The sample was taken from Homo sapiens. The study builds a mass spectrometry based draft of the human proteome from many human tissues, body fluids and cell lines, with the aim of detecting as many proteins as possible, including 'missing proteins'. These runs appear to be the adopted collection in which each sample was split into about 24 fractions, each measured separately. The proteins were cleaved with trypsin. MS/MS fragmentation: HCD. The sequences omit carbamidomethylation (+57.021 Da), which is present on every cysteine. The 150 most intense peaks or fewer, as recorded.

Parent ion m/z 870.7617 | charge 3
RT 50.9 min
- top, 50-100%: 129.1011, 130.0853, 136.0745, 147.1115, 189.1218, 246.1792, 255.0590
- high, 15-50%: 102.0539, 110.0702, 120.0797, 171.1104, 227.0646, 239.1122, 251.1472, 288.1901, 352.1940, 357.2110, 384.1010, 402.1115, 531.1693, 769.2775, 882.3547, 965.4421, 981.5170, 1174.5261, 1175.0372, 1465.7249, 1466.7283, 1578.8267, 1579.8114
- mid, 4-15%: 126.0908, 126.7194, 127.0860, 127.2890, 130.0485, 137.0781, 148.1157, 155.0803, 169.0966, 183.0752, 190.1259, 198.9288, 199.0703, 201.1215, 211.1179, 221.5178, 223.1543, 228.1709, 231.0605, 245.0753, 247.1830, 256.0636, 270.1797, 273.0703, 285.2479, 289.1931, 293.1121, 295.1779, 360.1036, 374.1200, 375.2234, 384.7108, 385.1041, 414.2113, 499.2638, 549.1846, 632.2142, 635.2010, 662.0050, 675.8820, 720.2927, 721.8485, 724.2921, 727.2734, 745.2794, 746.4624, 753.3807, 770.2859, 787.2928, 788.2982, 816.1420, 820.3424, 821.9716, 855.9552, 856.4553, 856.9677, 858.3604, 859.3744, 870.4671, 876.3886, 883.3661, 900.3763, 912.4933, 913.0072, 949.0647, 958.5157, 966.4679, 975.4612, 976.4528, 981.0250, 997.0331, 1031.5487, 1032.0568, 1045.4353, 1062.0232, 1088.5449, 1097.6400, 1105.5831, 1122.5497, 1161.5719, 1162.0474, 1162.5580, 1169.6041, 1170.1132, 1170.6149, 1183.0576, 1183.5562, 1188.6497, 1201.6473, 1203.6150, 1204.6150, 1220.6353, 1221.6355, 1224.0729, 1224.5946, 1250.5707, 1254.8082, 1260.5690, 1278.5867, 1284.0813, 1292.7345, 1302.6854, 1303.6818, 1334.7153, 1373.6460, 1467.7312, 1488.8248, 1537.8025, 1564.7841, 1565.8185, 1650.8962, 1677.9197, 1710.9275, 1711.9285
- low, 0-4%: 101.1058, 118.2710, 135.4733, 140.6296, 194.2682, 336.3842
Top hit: [Acetyl]-DDEFTHLYTLIVRPDNTYEVK
Probability correct: 99%
PTMs: acetylation on the N-terminus
Precursor error: -0.6 ppm
Taxon: Homo sapiens
Precursor neutral mass: 2609.263 Da
Order taken from the database: D1-D2, Y8-I11, V12-R13, P14-D15, N16-Y18
Peak annotations:
mz,ion
147.1115,y1
246.1792,y2
375.2234,y3
753.3807,y6
965.4421,y8
1220.6353,y10
1710.9275,y14
855.9552,y14²⁺
912.4933,y15²⁺
981.0250,y16²⁺
1031.5487,y17²⁺
1169.6041,y19²⁺
273.0703,b2
402.1115,b3
549.1846,b4
787.2928,b6
900.3763,b7
1183.0576,b19²⁺
129.1011,y1-H2O
130.0853,y1-NH3
228.1709,y2-H2O
357.2110,y3-H2O
1203.6150,y10-NH3
255.0590,b2-H2O
384.1010,b3-H2O
531.1693,b4-H2O
632.2142,b5-H2O
769.2775,b6-H2O
882.3547,b7-H2O
1045.4353,b8-H2O
1174.5261,b19-NH3²⁺
1224.0729,b20-NH3²⁺
130.0485,a1
245.0753,a2
374.1200,a3
211.1179,int. TH-CO
223.1543,int. HL-CO
239.1122,int. TH
251.1472,int. HL
293.1121,int. YE
352.1940,int. THL
414.2113,int. HLY
499.2638,int. FTHL
101.1058,immonium K
102.0539,immonium E
110.0702,immonium H
120.0797,immonium F
136.0745,immonium Y
137.0781,immonium Y M+1
148.1157,y1 M+1
247.1830,y2 M+1
256.0636,b2-H2O M+1
385.1041,b3-H2O M+1
770.2859,b6-H2O M+1
788.2982,b6 M+1
856.4553,y14²⁺ M+1
883.3661,b7-H2O M+1
1032.0568,y17²⁺ M+1
1170.1132,y19²⁺ M+1
1170.6149,y19²⁺ M+2
1175.0372,b19-NH3²⁺ M+1
1183.5562,b19²⁺ M+1
1221.6355,y10 M+1
1711.9285,y14 M+1